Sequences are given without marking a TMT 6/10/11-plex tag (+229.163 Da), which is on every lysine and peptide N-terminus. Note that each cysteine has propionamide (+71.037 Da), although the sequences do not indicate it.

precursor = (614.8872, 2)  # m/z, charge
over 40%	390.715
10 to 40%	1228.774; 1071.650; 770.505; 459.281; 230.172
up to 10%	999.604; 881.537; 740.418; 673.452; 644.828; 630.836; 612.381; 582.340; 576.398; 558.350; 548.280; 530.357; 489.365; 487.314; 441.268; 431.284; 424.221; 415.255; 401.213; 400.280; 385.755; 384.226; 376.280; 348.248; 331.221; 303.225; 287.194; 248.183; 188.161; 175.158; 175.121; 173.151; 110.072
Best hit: TQPPSLK
Reliability: 0.99
Modified residues: only the fixed ones
Monoisotopic mass: 1227.7593 Da
Precursor error: +0.5 ppm
Protein: Sprouty-related, EVH1 domain-containing protein 1 (Spred1, Q924S8)
Residues: 314-320
Organism: Mus musculus
Observed mass: 1227.760 Da
Residues whose order the peaks leave open: none
Identified fragments: {"whole tag": 230.172, "a1": 303.225, "b1": 331.221, "y1": 376.280, "y5(2+)": 385.755, "a2": 431.284, "b2-18": 441.268, "b2": 459.281, "y2": 489.365, "y3": 576.398, "y4": 673.452, "b5": 740.418, "y5": 770.505, "y6-17": 881.537, "precursor": 1228.774}

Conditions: The sample originates from Mus musculus. The study asks how loss of fatty acid 2-hydroxylase (FA2H), the cause of spastic paraplegia 35, changes the protein make-up of central nervous system myelin. Brain myelin from wild-type and FA2H knockout mice aged 6, 13 and 17 months was compared by TMT-labelled quantitative proteomics. Sample details: material: brain myelin; mixed conditions: wild type and FA2H knockout at 6, 13 and 17 months. Digestion protease: trypsin. Instrument = LTQ Orbitrap Velos. Charge deconvolution was applied to those fragments whose charge was readable.